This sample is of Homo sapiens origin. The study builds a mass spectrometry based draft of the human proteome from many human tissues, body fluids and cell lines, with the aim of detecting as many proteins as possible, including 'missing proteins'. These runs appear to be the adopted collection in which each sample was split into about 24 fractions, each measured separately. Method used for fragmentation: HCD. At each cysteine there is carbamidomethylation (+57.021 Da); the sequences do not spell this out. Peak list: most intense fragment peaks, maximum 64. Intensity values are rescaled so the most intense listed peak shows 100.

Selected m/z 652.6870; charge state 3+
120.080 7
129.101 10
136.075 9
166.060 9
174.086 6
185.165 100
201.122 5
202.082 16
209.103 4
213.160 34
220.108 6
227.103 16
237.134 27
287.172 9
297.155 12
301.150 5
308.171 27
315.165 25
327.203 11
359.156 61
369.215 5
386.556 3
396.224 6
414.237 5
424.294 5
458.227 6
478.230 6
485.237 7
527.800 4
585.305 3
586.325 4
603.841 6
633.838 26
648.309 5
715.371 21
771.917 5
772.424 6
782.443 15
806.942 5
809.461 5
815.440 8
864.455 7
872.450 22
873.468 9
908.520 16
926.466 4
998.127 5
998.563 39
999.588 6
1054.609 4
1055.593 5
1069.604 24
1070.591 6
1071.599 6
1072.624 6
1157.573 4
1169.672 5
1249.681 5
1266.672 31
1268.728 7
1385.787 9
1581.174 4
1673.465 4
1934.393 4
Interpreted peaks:
359.156 → y3
458.227 → y4
586.325 → y5
782.443 → y7
1054.609 → y10
527.800 → y10(2+)
585.305 → y11(2+)
1266.672 → y12
633.838 → y12(2+)
715.371 → y13(2+)
771.917 → y14(2+)
815.440 → y15(2+)
872.450 → y16(2+)
213.160 → b2
327.203 → b3
414.237 → b4
396.224 → b4-18
1157.573 → b11-17
185.165 → a2
174.086 → int(NS-28)
201.122 → int(SL)
202.082 → int(NS)
227.103 → int(PE)
297.155 → int(NSL-18)
301.150 → int(VNS)
315.165 → int(NSL)
424.294 → int(PVKV)
478.230 → int(NSLY)
485.237 → int(PDGSK)
136.075 → Y immonium
772.424 → y14(2+) 13C
Putative IDs:
- LVNSLYPDGSKPVKVPEN	0.99
PTMs: none
Chemical formula: C88H142N22O28
Monoisotopic mass: 1955.0364 Da
Error: +1.4 ppm
Bond coverage: 11 of 17
Protein: Transgelin (TAGLN, Q01995)
Protein positions: 65-82
Species: Homo sapiens
Neutral mass: 1955.039 Da
Stretches of unproven order: L1-V2, G9-K11, P12-V13, P16-N18